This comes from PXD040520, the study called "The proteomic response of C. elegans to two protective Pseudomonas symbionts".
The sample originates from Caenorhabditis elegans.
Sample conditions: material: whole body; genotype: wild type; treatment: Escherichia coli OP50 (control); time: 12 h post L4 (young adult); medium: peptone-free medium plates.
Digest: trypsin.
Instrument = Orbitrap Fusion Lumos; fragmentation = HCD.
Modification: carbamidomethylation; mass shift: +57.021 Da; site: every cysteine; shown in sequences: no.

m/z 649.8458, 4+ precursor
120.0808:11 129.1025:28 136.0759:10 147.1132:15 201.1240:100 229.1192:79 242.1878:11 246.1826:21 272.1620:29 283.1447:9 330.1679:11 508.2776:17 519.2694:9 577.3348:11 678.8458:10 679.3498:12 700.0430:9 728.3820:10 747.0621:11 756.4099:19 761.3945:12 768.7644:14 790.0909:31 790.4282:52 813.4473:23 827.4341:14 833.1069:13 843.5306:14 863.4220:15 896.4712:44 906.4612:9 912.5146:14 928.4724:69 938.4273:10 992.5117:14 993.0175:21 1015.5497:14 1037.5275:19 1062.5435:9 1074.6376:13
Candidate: VETGIIKPGM[Oxidation]VVTFAPQNVTTEVK with a sodium ion in place of a proton (+21.982 Da) (unlocalised)
Estimated probability: 0.20
Lower-ranked matches: VETGIIKP[Oxidation]GMVVTFAPQNVTTEVK with a sodium ion in place of a proton (+21.982 Da) (unlocalised) (0.20)
The doubt is over which residue is modified.
Fragment matches (best match):
120.0808 Imm-F
129.1025 y1-18
147.1132 y1
201.1240 a2
229.1192 b2
242.1878 internal-IK
246.1826 y2
272.1620 internal-TGI
330.1679 b3
519.2694 y9^2
678.8458 y12^2
679.3498 y12^2 iso1
728.3820 y13^2
756.4099 y21^3
790.0909 y22^3
790.4282 y22^3 iso1
833.1069 y23^3
896.4712 y17-64^2
928.4724 y17^2
992.5117 y18^2
993.0175 y18^2 iso1
1037.5275 y9